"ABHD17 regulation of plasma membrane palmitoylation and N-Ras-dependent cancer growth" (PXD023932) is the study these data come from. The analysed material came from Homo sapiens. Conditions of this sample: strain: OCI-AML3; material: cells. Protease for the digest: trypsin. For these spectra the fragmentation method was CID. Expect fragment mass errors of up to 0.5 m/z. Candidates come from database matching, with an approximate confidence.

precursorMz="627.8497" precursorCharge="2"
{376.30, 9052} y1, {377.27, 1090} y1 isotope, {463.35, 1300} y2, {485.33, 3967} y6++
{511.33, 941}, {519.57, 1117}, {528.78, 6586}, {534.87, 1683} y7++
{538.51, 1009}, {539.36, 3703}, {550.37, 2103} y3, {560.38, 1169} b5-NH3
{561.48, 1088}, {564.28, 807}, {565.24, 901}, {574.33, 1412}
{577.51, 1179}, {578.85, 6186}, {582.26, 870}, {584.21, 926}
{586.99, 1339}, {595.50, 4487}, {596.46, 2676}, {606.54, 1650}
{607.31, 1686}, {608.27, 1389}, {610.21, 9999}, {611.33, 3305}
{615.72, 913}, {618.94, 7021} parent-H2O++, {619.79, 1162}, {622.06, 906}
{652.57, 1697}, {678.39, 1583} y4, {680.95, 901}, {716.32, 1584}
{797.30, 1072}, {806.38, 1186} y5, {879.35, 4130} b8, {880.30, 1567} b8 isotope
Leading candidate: SVVYQQSSK[TMT6plex]
Assignment confidence: very strong
Other candidates: none close
PTMs: a TMT 6/10/11-plex tag on K9 | Precursor mass error: +2.4 ppm | Backbone bonds with an ion: 7 of 8 | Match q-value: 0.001 | Protein match: Ubiquitin carboxyl-terminal hydrolase 10 (USP10, Q14694) | Location: 612-620 | Organism: Homo sapiens | Neutral mass: 1253.685 Da